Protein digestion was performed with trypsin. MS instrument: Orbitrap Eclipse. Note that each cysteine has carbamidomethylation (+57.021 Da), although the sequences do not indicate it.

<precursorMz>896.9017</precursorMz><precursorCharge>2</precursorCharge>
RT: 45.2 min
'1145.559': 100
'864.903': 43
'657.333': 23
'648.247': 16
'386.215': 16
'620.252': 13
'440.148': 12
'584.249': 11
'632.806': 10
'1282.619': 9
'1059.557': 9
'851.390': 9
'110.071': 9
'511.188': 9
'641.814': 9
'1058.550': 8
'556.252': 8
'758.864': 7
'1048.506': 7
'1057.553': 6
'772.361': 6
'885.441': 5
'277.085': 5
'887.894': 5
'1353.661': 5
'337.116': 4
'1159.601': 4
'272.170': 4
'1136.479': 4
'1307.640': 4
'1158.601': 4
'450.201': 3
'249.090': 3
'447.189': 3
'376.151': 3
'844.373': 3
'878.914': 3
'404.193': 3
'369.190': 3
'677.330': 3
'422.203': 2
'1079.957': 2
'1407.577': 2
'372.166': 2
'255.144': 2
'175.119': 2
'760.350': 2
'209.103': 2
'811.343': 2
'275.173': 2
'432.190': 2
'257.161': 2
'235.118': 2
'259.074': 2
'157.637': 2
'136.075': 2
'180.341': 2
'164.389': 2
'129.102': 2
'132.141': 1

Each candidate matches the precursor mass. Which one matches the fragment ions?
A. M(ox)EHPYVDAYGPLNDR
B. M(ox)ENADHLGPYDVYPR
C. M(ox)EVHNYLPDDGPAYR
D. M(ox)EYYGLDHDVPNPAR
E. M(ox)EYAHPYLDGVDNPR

E

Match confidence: firm
Ion assignments: 175.119 [y(1)]; 272.170 [y(2)]; 386.215 [y(3)]; 657.333 [y(6)]; 772.361 [y(7)]; 885.441 [y(8)]; 1048.506 [y(9)]; 1145.559 [y(10)]; 1282.619 [y(11)]; 641.814 [y(11)^2]; 1353.661 [y(12)]; 677.330 [y(12)^2]; 758.864 [y(13)^2]; 277.085 [b(2)]; 440.148 [b(3)]; 511.188 [b(4)]; 648.247 [b(5)]; 1136.479 [b(9)]; 1407.577 [b(12)]; 255.144 [y(2)-NH3]; 369.190 [y(3)-NH3]; 632.806 [y(11)-H2O^2]; 259.074 [b(2)-H2O]; 376.151 [b(3)-CH4SO]; 447.189 [b(4)-CH4SO]; 584.249 [b(5)-CH4SO]; 249.090 [a(2)]; 620.252 [a(5)]; 864.903 [precursor-CH4SO^2]; 887.894 [precursor-H2O^2]; 209.103 [internal AH]; 235.118 [internal HP]; 372.166 [internal YAH]; 110.071 [H immonium]; 136.075 [Y immonium]